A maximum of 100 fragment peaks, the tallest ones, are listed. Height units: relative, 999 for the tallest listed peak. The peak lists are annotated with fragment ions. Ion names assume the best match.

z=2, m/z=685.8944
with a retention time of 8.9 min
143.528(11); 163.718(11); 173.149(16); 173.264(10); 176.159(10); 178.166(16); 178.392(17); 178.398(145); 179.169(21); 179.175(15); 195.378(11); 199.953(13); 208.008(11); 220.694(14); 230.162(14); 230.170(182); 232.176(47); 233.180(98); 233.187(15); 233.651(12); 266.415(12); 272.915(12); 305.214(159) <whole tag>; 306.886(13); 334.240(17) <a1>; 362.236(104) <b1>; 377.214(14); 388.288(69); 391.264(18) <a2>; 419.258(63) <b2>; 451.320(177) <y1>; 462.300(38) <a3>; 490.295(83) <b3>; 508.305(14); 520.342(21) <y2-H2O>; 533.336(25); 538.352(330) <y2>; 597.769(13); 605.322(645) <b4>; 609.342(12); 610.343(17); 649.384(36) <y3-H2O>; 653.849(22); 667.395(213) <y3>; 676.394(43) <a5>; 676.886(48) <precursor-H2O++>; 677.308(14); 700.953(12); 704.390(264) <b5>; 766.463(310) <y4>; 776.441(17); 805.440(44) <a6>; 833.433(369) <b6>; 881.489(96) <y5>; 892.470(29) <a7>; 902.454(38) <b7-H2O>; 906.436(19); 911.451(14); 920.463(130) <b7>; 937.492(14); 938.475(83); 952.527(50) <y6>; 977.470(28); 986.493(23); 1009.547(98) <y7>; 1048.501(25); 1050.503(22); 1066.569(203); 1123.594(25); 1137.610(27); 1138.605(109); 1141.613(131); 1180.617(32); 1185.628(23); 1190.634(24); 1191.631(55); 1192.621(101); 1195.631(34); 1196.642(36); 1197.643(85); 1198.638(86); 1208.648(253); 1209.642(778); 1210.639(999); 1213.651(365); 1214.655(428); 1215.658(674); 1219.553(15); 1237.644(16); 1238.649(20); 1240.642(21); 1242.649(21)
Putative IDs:
  [+304.2071]-GGADVESK[+304.2071] [0.99]
Chemical formula: C46[13C]14H101N11[15N]4O20; Explained intensity: 37%; Backbone bonds with an ion: 7 of 7; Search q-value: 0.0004; Protein match: Cell wall mannoprotein PST1 (PST1, Q12355); Taxon: Saccharomyces cerevisiae; Order not fixed by the main ion series: none

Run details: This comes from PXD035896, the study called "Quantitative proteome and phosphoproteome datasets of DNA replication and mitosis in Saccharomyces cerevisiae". The biological source of the sample is Saccharomyces cerevisiae. Digestion was done with trypsin. Tandem mass spectra were obtained by HCD.